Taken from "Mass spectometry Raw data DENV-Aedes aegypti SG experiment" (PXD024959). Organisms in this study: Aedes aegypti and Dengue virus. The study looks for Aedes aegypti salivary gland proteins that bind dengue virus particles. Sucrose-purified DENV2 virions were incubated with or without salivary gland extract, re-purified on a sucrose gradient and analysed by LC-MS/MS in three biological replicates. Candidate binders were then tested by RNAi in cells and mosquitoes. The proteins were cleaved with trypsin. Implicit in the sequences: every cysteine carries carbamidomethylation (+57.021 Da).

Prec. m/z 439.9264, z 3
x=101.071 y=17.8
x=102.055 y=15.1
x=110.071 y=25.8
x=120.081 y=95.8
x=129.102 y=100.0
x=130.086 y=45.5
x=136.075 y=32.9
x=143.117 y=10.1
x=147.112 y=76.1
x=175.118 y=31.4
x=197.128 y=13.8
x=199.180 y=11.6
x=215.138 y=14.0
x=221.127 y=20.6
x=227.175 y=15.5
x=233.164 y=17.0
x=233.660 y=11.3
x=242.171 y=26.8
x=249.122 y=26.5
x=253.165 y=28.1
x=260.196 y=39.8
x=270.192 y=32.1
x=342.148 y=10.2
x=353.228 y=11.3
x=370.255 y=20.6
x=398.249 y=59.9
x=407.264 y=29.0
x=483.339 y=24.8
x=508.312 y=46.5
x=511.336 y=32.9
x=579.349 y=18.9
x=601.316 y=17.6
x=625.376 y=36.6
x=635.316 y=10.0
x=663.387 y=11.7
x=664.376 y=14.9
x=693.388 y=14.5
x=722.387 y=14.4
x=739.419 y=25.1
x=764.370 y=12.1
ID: LRQINNATFIK (99%)
Modifications: none | Chemical formula: C59H100N18O16 | Share of listed intensity explained: 72% | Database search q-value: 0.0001 | Neutral mass: 1316.757 Da | Order not shown by the fragments: L1-R2
Fragment assignments:
x=101.071 y=17.8 = immonium Q
x=102.055 y=15.1 = ?
x=110.071 y=25.8 = ?
x=120.081 y=95.8 = immonium F
x=129.102 y=100.0 = y1-H2O
x=130.086 y=45.5 = y1-NH3
x=136.075 y=32.9 = ?
x=143.117 y=10.1 = ?
x=147.112 y=76.1 = y1
x=175.118 y=31.4 = ?
x=197.128 y=13.8 = ?
x=199.180 y=11.6 = ?
x=215.138 y=14.0 = ?
x=221.127 y=20.6 = internal-TF-CO
x=227.175 y=15.5 = ?
x=233.164 y=17.0 = ?
x=233.660 y=11.3 = ?
x=242.171 y=26.8 = ?
x=249.122 y=26.5 = internal-TF
x=253.165 y=28.1 = b2-NH3
x=260.196 y=39.8 = y2
x=270.192 y=32.1 = b2
x=342.148 y=10.2 = ?
x=353.228 y=11.3 = ?
x=370.255 y=20.6 = a3
x=398.249 y=59.9 = b3
x=407.264 y=29.0 = y3
x=483.339 y=24.8 = a4
x=508.312 y=46.5 = y4
x=511.336 y=32.9 = b4
x=579.349 y=18.9 = y5
x=601.316 y=17.6 = ?
x=625.376 y=36.6 = b5
x=635.316 y=10.0 = ?
x=663.387 y=11.7 = ?
x=664.376 y=14.9 = ?
x=693.388 y=14.5 = y6
x=722.387 y=14.4 = b6-NH3
x=739.419 y=25.1 = b6
x=764.370 y=12.1 = ?